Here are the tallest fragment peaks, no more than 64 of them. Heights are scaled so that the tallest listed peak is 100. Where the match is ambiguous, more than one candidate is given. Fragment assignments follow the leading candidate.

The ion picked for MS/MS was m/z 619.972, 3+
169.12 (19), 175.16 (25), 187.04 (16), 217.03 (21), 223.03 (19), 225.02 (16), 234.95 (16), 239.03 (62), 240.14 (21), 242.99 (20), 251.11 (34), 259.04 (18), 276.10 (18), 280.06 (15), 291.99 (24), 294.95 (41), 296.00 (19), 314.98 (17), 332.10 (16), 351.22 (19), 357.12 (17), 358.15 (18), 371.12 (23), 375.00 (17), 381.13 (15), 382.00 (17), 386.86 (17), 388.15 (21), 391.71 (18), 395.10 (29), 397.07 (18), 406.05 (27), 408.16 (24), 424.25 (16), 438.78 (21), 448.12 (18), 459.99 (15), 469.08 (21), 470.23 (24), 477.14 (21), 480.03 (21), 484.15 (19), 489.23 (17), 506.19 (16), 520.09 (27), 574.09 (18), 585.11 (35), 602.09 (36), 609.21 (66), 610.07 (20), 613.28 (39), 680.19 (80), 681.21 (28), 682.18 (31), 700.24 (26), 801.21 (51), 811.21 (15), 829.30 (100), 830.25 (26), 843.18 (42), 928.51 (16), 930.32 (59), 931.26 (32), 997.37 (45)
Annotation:
m/z 175.16: y1
m/z 276.10: y2
m/z 375.00: y3
m/z 506.19: y4
m/z 609.21: y5
m/z 680.19: y6
m/z 843.18: y7
m/z 930.32: y8
m/z 371.12: b3
m/z 484.15: b4
m/z 613.28: b5
m/z 700.24: b6
m/z 829.30: b7
m/z 928.51: b8
m/z 259.04: y2-NH3
m/z 357.12: y3-H2O
m/z 358.15: y3-NH3
m/z 997.37: b9-H2O
m/z 610.07: y5 iso1
m/z 681.21: y6 iso1
m/z 830.25: b7 iso1
m/z 931.26: y8 iso1
Best hit: RDVIESEVSYACMVTR
Est. probability: 99%
Molecular formula: C77H128N22O27S2 | Theoretical neutral mass: 1856.8761 Da | Intensity explained: 44% | Backbone bonds with an ion: 13 of 15 | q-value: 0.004 | Protein: Putative major head protein (ORF122, F1D1E5) | Position in protein: 312-327 | Observed mass: 1856.894 Da | Stretches of unproven order: R1-V3

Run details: Species in the dataset: Vibrio cholerae O1 biovar El Tor str. N16961 and Vibrio phage ICP1_2006_E. The study asks whether the phage satellite PLE11 builds hybrid tails from its own and ICP1 phage tail proteins. Purified virions from ICP1 infection of PLE-negative Vibrio cholerae (ICP1 virions) and of PLE11-positive V. cholerae (PLE11 virions) were analysed by gel-based proteomics to find their structural protein composition. Recorded for this sample: strain: ICP1_2006_Dha_E deltaCRISPR deltacas2-3; material: purified ICP1 virions; genotype: PLE-negative host; treatment: infection with ICP1_2006_Dha_E deltaCRISPR deltacas2-3 at MOI 2.5. Peptides were generated by digestion with trypsin. These are HCD spectra acquired on Orbitrap Fusion Lumos. Fragment masses are of low resolution, good to about 0.5 m/z.